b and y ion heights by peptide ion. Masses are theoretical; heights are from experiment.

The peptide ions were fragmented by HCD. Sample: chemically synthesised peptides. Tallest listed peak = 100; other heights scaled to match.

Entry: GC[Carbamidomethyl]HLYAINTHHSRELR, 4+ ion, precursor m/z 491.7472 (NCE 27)
175.1190 2 y1
218.0594 6 b2
288.2030 8 y2
312.1704 4 y7+++
330.6930 3 y5++
345.8529 4 y8+++
351.6550 4 b6++
355.1183 9 b3
383.8672 8 y9+++
399.2225 12 y6++
408.1971 2 b7++
421.5619 9 y10+++
445.2410 4 y11+++
467.7519 22 y7++
468.2024 7 b4
499.5954 8 y12+++
518.2758 27 y8++
537.2901 8 y13+++
559.5952 1 b14+++
575.2972 100 y9++
582.9764 33 y14+++
631.2657 8 b5
631.8392 20 y10++
667.3578 19 y11++
702.3028 36 b6
748.8895 13 y12++
805.4315 4 y13++
815.3868 6 b7
929.4298 2 b8

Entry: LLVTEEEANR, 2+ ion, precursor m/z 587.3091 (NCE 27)
175.1190 2 y1
227.1754 100 b2
289.1619 3 y2
326.2438 14 b3
360.1990 7 y3
424.6909 5 y7++
427.2915 5 b4
474.2251 14 y8++
489.2416 10 y4
530.7671 3 y9++
556.3341 2 b5
618.2842 23 y5
747.3268 28 y6
848.3745 87 y7
947.4429 74 y8
1060.5270 6 y9

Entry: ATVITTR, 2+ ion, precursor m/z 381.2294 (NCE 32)
173.0921 20 b2
175.1190 27 y1
245.6528 1 y4++
276.1666 11 y2
377.2143 57 y3
490.2984 100 y4
589.3668 66 y5
690.4145 4 y6

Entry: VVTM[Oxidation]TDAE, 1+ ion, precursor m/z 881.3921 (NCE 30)
199.1441 54 b2
219.0975 50 y2
300.1918 100 b3
435.1722 93 y4
447.2272 57 b4
548.2748 26 b5
582.2076 35 y5
663.3018 62 b6
683.2552 66 y6
734.3389 50 b7

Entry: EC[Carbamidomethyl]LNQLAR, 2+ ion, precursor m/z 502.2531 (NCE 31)
175.1190 24 y1
246.1561 38 y2
290.0805 23 b2
359.2401 33 y3
403.1646 2 b3
437.7318 4 y7++
487.2987 36 y4
601.3416 100 y5
714.4257 78 y6
874.4564 5 y7

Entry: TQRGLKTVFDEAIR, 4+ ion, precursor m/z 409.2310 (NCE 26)
144.6051 1 y2++
175.1190 42 y1
180.1237 6 y3++
230.1135 4 b2
288.2030 79 y2
302.1585 2 y5++
342.7112 4 b6++
344.5381 2 b9+++
359.2401 100 y3
382.8804 16 b10+++
386.2146 3 b3
393.2350 10 b7++
442.7693 39 b8++
468.9368 1 y12+++
488.2827 36 y4
511.6230 3 y13+++
516.3035 12 b9++
556.3202 12 b5
573.8170 49 b10++
603.3097 21 y5
638.3383 6 b11++
684.4152 7 b6
785.4628 1 b7

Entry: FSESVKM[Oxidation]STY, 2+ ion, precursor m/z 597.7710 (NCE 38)
182.0812 100 y1
235.1077 68 b2
283.1288 26 y2
364.1503 7 b3
451.1823 14 b4
517.1963 12 y4
550.2507 4 b5
645.2913 58 y5
744.3597 11 y6
825.3811 7 b7
831.3917 24 y7
960.4343 9 y8
1047.4663 12 y9

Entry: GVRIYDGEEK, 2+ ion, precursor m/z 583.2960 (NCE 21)
147.1128 29 y1
276.1554 86 y2
313.1983 3 b3
445.7220 3 b8++
462.2195 93 y4
510.2433 8 b9++
554.7853 2 y9++
577.2464 3 y5
589.3456 6 b5
704.3726 100 b6
853.3938 3 y7
890.4366 80 b8
1019.4792 33 b9

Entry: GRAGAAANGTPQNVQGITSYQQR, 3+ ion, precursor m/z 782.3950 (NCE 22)
303.1775 1 y2
414.2096 2 b10++
431.2361 3 y3
540.7753 3 y9++
555.2997 1 b7
583.7867 4 b13++
590.3094 2 y10++
594.2994 3 y4
633.3209 17 b14++
647.3309 2 y11++
669.3427 1 b8
681.3315 7 y5
697.3502 9 b15++
725.8609 4 b16++
726.3641 4 b9
759.8866 18 y13++
782.3792 100 y6
827.4119 13 b10
832.9268 4 b18++
876.4428 2 b19++
895.4632 3 y7
952.4847 15 y8
1022.0038 1 b21++
1052.5232 2 b12
1080.5432 13 y9
1179.6117 2 y10
1265.6345 2 b14
1293.6545 1 y11
1518.7660 2 y13

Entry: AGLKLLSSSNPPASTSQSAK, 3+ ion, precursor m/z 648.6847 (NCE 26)
438.7247 5 y9++
483.3289 2 b5
486.2797 3 b10++
487.2511 100 y10++
520.2725 2 y5
534.8060 2 b11++
544.2725 2 y11++
596.4130 7 b6
621.3203 4 y6
683.4450 4 b7
708.3522 5 y7
770.4771 3 b8
779.3893 6 y8
857.5091 6 b9
876.4421 37 y9
971.5520 28 b10
973.4949 18 y10

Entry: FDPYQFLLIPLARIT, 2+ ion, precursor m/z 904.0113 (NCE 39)
263.1026 25 b2
360.1554 8 b3
460.2878 9 y4
523.2188 2 b4
573.3719 3 y5
651.2773 7 b5
670.4246 100 y6
783.5087 35 y7
798.3457 3 b6
896.5928 38 y8
911.4298 1 b7
1009.6768 32 y9
1156.7452 31 y10
1284.8038 14 y11
1447.8672 5 y12
1544.9199 2 y13

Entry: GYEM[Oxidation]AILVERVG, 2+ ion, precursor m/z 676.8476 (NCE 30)
175.1077 5 y2
221.0921 18 b2
331.2088 15 y3
350.1347 16 b3
460.2514 39 y4
497.1701 8 b4
559.3198 52 y5
568.2072 14 b5
672.4039 100 y6
681.2913 12 b6
785.4880 41 y7
856.5251 39 y8
1003.5605 10 y9